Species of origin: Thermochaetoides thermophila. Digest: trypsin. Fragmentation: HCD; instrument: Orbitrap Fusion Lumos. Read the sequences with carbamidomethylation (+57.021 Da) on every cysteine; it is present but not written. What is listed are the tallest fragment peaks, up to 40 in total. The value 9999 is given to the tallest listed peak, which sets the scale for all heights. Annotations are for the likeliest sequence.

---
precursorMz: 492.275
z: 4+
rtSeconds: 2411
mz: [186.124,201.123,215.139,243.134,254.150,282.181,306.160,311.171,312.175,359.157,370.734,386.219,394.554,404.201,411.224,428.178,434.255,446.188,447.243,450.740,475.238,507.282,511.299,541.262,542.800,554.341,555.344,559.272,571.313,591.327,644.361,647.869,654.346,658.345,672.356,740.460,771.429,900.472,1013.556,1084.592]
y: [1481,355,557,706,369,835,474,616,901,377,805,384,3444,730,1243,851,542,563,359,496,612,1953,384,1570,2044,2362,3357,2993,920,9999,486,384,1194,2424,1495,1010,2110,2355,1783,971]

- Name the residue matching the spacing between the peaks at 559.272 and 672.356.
  The two peaks differ by 113.084; this matches leucine or isoleucine (L/I), residue mass 113.084.

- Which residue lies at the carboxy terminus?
  Residue: arginine (R).

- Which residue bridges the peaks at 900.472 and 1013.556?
  The distance between the peaks is 113.084, which fits the residue mass of leucine or isoleucine (L/I), 113.084.

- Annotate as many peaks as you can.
  306.160 = y(2) +MR | 434.255 = y(3) +K | 571.313 = y(4) +H | 658.345 = y(5) +S | 771.429 = y(6) +I | 386.219 = y(6)^2 | 900.472 = y(7) +E | 450.740 = y(7)^2 | 1013.556 = y(8) +L | 507.282 = y(8)^2 | 1084.592 = y(9) +A | 542.800 = y(9)^2 | 591.327 = y(10)^2 +P | 394.554 = y(10)^3 | 647.869 = y(11)^2 +I | 201.123 = b(2) +IS | 559.272 = b(6) | 672.356 = b(7) +I | 254.150 = b(3)-H2O | 541.262 = b(6)-H2O | 654.346 = b(7)-H2O | 644.361 = a(7) | 215.139 = int LE-CO | 243.134 = int LE | 282.181 = int IPA | 359.157 = int AATD | 411.224 = int PALE

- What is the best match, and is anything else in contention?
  {"ISAATDIIPALEISHKMR": "99%"}

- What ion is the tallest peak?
  You are looking at y(10)^2 at m/z 591.327, which corresponds to the last 10 residues (PALEISHKMR), charge 2+.

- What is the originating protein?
  Mitochondrial heat shock protein 60-like protein (CTHT_0006080, G0RYB3, Chaetomium thermophilum), residues 253 to 270.